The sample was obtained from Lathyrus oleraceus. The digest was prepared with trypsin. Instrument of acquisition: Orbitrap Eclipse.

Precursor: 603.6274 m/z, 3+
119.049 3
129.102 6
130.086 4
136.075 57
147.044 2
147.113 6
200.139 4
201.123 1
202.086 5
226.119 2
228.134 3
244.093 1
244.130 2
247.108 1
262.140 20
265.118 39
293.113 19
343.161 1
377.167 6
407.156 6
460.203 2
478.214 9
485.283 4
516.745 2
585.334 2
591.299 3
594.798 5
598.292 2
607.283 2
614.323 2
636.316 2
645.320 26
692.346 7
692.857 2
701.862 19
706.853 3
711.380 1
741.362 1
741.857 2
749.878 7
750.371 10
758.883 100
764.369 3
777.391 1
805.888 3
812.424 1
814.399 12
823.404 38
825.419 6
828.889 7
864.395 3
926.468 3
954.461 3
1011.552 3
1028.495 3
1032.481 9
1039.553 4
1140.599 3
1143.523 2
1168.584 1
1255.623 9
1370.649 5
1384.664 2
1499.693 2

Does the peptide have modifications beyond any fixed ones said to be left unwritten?
Nope.

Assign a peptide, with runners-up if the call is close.
YENLTRPAGDTLTDDK
Match probability: 99%

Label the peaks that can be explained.
758.883 = y14^2+ | 136.075 = imm. Y | 265.118 = a2 | 823.404 = y15^2+ | 645.320 = y12^2+ | 262.140 = y2 | 293.113 = b2 | 701.862 = y13^2+ | 814.399 = y15-18^2+ | 750.371 = y14-17^2+ | 478.214 = y4 | 1032.481 = y10 | 692.346 = y6 | 749.878 = y14-18^2+ | 147.113 = y1 | 129.102 = y1-18 | 377.167 = y3 | 407.156 = b3 | 594.798 = y11^2+ | 130.086 = y1-17 | 200.139 = internal-NL-28 | 485.283 = internal-NLTR | 864.395 = y8 | 591.299 = y5 | 228.134 = internal-NL | 636.316 = y12-18^2+ | 516.745 = y10^2+ | 244.130 = y2-18 | 226.119 = internal-PAG | 460.203 = y4-18 | 692.857 = y13-18^2+ | 777.391 = b6 | 244.093 = internal-EN

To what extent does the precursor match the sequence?
The error is +0.9 ppm, given a calculated m/z of 603.6269.

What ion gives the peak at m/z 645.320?
At m/z 645.320: y12^2+, corresponding to the last 12 residues (TRPAGDTLTDDK), charge 2+.

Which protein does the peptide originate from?
Acetyl-coenzyme A carboxylase carboxyl transferase subunit alpha, chloroplastic (ACCA, Q41008, Pisum sativum), residues 848 to 863 (not unique: other genes encoding it, 1).

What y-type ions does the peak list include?
y1, y2, y3, y4, y5, y6, y8, y10, y11, y12, y13, y14 and y15.